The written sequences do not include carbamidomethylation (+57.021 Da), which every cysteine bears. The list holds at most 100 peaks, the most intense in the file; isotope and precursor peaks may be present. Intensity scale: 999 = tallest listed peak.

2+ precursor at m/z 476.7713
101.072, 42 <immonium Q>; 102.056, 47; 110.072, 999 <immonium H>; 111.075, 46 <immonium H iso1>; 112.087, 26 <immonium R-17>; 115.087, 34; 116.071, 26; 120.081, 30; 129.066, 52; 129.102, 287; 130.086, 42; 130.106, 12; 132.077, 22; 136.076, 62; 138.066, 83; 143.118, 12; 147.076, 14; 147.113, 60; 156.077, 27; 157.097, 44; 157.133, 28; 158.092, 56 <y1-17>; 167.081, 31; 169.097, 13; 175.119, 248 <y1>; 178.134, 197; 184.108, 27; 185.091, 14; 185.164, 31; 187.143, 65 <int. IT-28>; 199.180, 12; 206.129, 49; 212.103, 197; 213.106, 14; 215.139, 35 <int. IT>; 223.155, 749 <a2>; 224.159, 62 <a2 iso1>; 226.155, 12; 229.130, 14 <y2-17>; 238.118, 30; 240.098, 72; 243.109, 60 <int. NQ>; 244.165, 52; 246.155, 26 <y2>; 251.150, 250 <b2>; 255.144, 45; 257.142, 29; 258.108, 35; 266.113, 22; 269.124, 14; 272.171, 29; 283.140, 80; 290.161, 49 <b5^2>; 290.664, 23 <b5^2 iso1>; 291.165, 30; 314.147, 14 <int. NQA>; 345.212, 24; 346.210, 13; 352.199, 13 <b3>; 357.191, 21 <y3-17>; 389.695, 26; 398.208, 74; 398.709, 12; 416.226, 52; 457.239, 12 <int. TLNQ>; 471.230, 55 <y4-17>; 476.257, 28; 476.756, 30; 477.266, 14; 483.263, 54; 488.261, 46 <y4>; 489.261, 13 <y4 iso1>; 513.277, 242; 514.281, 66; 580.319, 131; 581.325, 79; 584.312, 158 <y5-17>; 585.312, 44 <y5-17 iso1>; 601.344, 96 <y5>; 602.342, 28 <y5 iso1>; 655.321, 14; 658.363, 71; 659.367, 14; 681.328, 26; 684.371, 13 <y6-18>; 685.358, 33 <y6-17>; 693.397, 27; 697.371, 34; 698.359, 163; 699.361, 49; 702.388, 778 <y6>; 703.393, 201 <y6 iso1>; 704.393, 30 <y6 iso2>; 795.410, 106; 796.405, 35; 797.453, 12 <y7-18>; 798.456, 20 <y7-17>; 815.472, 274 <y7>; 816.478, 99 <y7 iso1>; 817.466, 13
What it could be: {"HITLNQAR": "secure, 99%"}
Chemical formula: C40H69N15O12
Share of listed intensity explained: 59%
Bond coverage: 7 of 7
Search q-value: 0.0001
Source protein: Tryptophan--tRNA ligase, cytoplasmic (trp-5, Q1K6W9)
Protein positions: 205-212
Protein's organism: Neurospora crassa
Neutral mass: 951.528 Da
Residues whose order the peaks leave open: none

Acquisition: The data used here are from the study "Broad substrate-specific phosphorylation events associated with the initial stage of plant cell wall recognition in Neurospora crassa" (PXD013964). Sample source (organism): Neurospora crassa. Sample details: strain: FGSC 2489; genotype: wild type; medium: Vogel's salts, pre-grown on 2% sucrose; treatment: glucomannodextrins; dose: 2 mM; time: 2 minute. Cleavage enzyme: trypsin. Mass spectrometer: Q Exactive.